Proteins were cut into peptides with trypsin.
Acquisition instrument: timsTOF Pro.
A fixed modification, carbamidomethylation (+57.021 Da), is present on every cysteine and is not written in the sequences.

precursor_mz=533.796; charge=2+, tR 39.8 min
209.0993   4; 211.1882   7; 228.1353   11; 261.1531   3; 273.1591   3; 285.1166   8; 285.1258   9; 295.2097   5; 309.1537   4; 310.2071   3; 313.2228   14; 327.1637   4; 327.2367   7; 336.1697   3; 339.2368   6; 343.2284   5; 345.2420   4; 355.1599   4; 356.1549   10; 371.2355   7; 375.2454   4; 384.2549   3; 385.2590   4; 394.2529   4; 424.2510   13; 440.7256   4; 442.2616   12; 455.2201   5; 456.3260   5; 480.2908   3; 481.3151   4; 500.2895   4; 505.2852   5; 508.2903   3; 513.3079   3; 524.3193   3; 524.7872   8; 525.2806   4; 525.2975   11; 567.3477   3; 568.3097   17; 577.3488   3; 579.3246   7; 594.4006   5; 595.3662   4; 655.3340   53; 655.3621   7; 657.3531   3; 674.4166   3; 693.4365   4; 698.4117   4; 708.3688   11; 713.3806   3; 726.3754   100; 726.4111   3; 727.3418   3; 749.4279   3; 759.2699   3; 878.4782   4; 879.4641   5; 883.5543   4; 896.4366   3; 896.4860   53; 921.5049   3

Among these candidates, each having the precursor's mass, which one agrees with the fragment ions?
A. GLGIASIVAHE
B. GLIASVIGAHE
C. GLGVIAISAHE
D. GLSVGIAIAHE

GLGIASIVAHE, candidate A.

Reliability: secure, 99%
Fragment matches:
  285.1166 y2
  356.1549 y3
  455.2201 y4
  568.3097 y5
  655.3340 y6
  726.3754 y7
  896.4860 y9
  505.2852 y10(2+)
  228.1353 b3
  708.3688 y7-H2O
  878.4782 y9-H2O
  693.4365 b8-H2O
  524.7872 precursor-H2O(2+)
  525.2806 precursor-NH3(2+)